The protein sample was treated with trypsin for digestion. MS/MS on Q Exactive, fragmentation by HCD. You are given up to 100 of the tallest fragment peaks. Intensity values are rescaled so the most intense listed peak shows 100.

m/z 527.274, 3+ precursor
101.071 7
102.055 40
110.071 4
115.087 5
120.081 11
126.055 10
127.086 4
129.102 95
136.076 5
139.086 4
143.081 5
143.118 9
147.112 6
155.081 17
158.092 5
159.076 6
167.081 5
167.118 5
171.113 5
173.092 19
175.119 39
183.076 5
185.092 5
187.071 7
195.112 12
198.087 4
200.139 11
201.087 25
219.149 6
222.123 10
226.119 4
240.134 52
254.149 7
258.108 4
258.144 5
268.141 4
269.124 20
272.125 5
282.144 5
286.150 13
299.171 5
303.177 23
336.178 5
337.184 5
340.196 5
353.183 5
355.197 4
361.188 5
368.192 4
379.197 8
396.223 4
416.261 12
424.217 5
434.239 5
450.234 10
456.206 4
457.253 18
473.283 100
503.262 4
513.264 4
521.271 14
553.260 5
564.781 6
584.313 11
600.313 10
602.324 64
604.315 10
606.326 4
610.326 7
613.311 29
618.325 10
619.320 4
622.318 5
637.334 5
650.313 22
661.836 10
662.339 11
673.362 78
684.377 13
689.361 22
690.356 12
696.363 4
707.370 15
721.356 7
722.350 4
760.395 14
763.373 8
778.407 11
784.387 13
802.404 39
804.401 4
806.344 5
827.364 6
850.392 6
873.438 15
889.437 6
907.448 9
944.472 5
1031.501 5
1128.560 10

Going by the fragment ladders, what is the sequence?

The neutral mass calculated from the precursor m/z 527.274 and charge 3+ is 1578.800 Da.

With water plus a proton (19.018) as the starting point, the y ladder from the C-terminus reads:
y1 175.119: +156.101 = R
y2 303.177: +128.058 = Q
y3 416.261: +113.084 = L/I
y4 473.283: +57.022 = G
y5 602.324: +129.041 = E
y6 673.362: +71.038 = A
y7 802.404: +129.042 = E
y8 873.438: +71.034 = A
y9 944.472: +71.034 = A
y10 1031.501: +87.029 = S
y11 1128.560: +97.059 = P
Last y -> MH+ (whole peptide): 451.25 = residues not identified by this step

In the b series, reading runs from the N-terminus and begins at a proton (1.007):
b2 258.144: +257.137 = a gap consistent with E + K, or R + T
b3 355.197: +97.053 = P
b ion 707.370: +352.173 = residues not identified by this step
b ion 778.407: +71.037 = A
b ion 907.448: +129.041 = E

Between the cleavages of b 355.197 and y 1128.560, by the precursor mass: 97.06 = P

Combined: <257.137>PPPSAAEAEGLQR. These steps give only the mass of each gap. Mass does not tell L from I, so L stands for either.

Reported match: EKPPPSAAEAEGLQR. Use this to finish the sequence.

257.137 = EK (calculated 257.138)
Its calculated mass is 1578.800 Da, and the precursor gives 1578.800.

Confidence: 0.99
Fragment annotation:
| m/z | ion |
|---|---|
| 175.119 | y1 |
| 303.177 | y2 |
| 416.261 | y3 |
| 473.283 | y4 |
| 602.324 | y5 |
| 673.362 | y6 |
| 337.184 | y6^2 |
| 802.404 | y7 |
| 873.438 | y8 |
| 944.472 | y9 |
| 1031.501 | y10 |
| 1128.560 | y11 |
| 564.781 | y11^2 |
| 613.311 | y12^2 |
| 661.836 | y13^2 |
| 258.144 | b2 |
| 355.197 | b3 |
| 707.370 | b7 |
| 778.407 | b8 |
| 907.448 | b9 |
| 158.092 | y1-17 |
| 286.150 | y2-17 |
| 584.313 | y5-18 |
| 784.387 | y7-18 |
| 240.134 | b2-18 |
| 434.239 | b4-18 |
| 618.325 | b6-18 |
| 689.361 | b7-18 |
| 760.395 | b8-18 |
| 889.437 | b9-18 |
| 102.055 | a1 |
| 521.271 | precursor-18^3 |
| 115.087 | AA-28 internal |
| 143.081 | AA internal |
| 143.118 | GL-28 internal |
| 159.076 | SA internal |
| 167.081 | PS-18 internal |
| 167.118 | PP-28 internal |
| 171.113 | GL internal |
| 173.092 | AE-28 internal |
| 183.076 | AE-18 internal |
| 185.092 | PS internal |
| 187.071 | EG internal |
| 195.112 | PP internal |
| 201.087 | AE internal |
| 258.108 | AEG internal |
| 272.125 | AAE internal |
| 282.144 | PPS internal |
| 299.171 | GLQ internal |
| 353.183 | PPSA internal |
| 379.197 | PPPS internal |
| 424.217 | PPSAA internal |
| 450.234 | PPPSA internal |
| 456.206 | PSAAE internal |
| 553.260 | PPSAAE internal |
| 101.071 | imm Q |
| 662.339 | y13^2+i |